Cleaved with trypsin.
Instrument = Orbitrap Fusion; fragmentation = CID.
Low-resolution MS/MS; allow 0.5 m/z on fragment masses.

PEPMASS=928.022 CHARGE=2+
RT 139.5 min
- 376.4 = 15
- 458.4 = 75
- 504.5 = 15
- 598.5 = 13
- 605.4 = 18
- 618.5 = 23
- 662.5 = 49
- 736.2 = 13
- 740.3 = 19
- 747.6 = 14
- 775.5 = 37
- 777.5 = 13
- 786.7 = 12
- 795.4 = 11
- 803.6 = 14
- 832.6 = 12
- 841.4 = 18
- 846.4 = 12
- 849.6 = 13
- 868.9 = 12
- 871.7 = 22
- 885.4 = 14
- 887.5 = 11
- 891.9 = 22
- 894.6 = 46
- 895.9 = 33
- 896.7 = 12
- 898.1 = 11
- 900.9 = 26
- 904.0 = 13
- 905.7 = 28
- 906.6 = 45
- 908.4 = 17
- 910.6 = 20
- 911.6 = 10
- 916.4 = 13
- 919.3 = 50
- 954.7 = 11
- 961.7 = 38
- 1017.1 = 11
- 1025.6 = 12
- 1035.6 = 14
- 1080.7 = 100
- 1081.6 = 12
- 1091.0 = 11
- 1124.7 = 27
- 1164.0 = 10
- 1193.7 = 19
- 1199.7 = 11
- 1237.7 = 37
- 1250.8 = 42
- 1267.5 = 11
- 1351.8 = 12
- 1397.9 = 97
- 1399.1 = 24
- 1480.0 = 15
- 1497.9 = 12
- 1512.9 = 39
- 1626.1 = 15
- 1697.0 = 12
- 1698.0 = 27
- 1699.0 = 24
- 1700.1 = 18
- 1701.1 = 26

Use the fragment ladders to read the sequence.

Precursor m/z 928.022 at 2+ works out to 1854.029 Da neutral mass.

y series, reading in from the C-terminus, initial value water plus a proton (19.018):
y1 376.4: +357.4 = K(+229.16)
y2 504.5: +128.1 = Q
y3 618.5: +114.0 = N
y5 894.6: +276.1 = possibly E + F, or E + M(+15.99), or L/I + Y
y(n) 1080.7: +186.1 = possibly W, or A + D, or E + G, or S + V
y(n) 1193.7: +113.0 = L/I
y(n) 1250.8: +57.1 = G
y(n) 1397.9: +147.1 = F
y(n) 1512.9: +115.0 = D
Gap from the last y ion to MH+: 342.1 = L/I with the terminal +229.16

b ions, from the N-terminus, starting at a proton (1.007):
b2 458.4: +457.4 = possibly D + L/I, or E + V, or M + P, or N + N, after taking off the terminal +229.16
b3 605.4: +147.0 = F
b4 662.5: +57.1 = G
b5 775.5: +113.0 = L/I
b6 832.6: +57.1 = G
b7 961.7: +129.1 = E
b8 1124.7: +163.0 = Y
b9 1237.7: +113.0 = L/I
b10 1351.8: +114.1 = N
b11 1480.0: +128.2 = Q
Difference between MH+ less water and the last b ion: 357.0 = K(+229.16)

The matching peptide is (+229.16)-LDFGIGEYINQK(+229.16); 1854.029 Da is its calculated mass. Telling L from I takes more than these masses.

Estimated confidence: confident, 99%
Annotation: y_7 at 1080.7, y_10 at 1397.9, b_2 at 458.4, precursor-H2O++ at 919.3, b_4 at 662.5, y_5 at 894.6, y_9 at 1250.8, y_11 at 1512.9, b_7 at 961.7, b_9 at 1237.7, b_5 at 775.5, b_8 at 1124.7, y_10 13C at 1399.1, y_3 at 618.5, y_8 at 1193.7, b_3 at 605.4, b_11 at 1480.0, y_2 at 504.5, y_1 at 376.4, a_5 at 747.6, y_7 13C at 1081.6, b_10 at 1351.8, b_6 at 832.6